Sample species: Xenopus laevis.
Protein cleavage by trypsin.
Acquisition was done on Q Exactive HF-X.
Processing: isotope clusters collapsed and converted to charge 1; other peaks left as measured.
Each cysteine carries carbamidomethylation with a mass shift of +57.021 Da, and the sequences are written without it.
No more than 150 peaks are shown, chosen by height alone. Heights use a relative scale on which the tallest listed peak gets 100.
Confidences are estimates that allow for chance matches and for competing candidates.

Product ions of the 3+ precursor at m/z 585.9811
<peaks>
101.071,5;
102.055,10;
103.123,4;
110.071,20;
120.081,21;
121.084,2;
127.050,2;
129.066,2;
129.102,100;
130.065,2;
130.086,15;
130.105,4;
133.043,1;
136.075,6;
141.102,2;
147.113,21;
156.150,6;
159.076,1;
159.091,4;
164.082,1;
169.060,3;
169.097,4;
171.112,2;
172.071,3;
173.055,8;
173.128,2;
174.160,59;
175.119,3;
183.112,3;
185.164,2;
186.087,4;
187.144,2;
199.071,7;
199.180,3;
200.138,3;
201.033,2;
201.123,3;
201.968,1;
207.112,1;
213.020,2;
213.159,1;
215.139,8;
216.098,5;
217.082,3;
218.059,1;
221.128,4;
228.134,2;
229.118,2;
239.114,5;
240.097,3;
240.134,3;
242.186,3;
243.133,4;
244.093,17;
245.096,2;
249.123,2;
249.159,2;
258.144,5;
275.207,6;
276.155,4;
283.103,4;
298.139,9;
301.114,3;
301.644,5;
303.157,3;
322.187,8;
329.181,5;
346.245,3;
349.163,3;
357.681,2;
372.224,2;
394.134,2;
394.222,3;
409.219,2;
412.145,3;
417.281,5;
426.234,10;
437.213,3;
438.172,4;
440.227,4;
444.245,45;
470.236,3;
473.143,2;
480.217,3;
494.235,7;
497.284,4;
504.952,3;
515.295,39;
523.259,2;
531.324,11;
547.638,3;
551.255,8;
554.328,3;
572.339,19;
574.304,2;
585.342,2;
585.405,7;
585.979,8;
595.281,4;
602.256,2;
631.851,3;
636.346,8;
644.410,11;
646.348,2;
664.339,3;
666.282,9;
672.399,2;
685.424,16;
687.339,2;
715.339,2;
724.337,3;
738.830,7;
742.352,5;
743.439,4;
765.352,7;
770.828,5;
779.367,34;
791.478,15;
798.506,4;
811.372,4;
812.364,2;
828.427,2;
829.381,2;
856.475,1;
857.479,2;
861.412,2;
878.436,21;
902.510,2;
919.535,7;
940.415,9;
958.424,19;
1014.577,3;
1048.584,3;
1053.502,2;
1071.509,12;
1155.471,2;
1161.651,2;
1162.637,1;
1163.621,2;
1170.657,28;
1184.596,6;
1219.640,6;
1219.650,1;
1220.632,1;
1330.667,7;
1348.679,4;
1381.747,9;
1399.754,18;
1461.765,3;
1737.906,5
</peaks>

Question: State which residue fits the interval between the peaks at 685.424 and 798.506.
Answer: gap=113.082; residue=leucine or isoleucine (L/I); residue mass=113.084

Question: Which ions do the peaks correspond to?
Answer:
| m/z | ion |
|---|---|
| 147.113 | y1 +K |
| 276.155 | y2 +E |
| 444.245 | y4 +PA |
| 572.339 | y5 +K |
| 685.424 | y6 +I |
| 798.506 | y7 +I |
| 1014.577 | y9 +SE |
| 1161.651 | y10 +F |
| 631.851 | y11++ +T |
| 1399.754 | y12 +H |
| 504.952 | y13+++ +I |
| 547.638 | y15+++ +GA |
| 173.055 | b2 +N[Deamidated]G |
| 244.093 | b3 +A |
| 494.235 | b5 +IH |
| 595.281 | b6 +T |
| 742.352 | b7 +F |
| 829.381 | b8 +S |
| 958.424 | b9 +E |
| 1071.509 | b10 +I |
| 1184.596 | b11 +I |
| 129.102 | y1-H2O |
| 130.086 | y1-NH3 |
| 258.144 | y2-H2O |
| 329.181 | y3-H2O |
| 426.234 | y4-H2O |
| 554.328 | y5-H2O |
| 1381.747 | y12-H2O |
| 724.337 | b7-H2O |
| 811.372 | b8-H2O |
| 940.415 | b9-H2O |
| 1053.502 | b10-H2O |
| 216.098 | a3 |
| 585.979 | precursor+++ |
| 298.139 | int PAE |
| 322.187 | int AIH |
| 102.055 | immonium E |
| 110.071 | immonium H |
| 120.081 | immonium F |
| 121.084 | immonium F isotope |
| 130.105 | y1-H2O isotope |
| 245.096 | b3 isotope |

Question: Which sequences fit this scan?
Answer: N[Deamidated]GAIHTFSEIIKPAEK (confidence 0.99)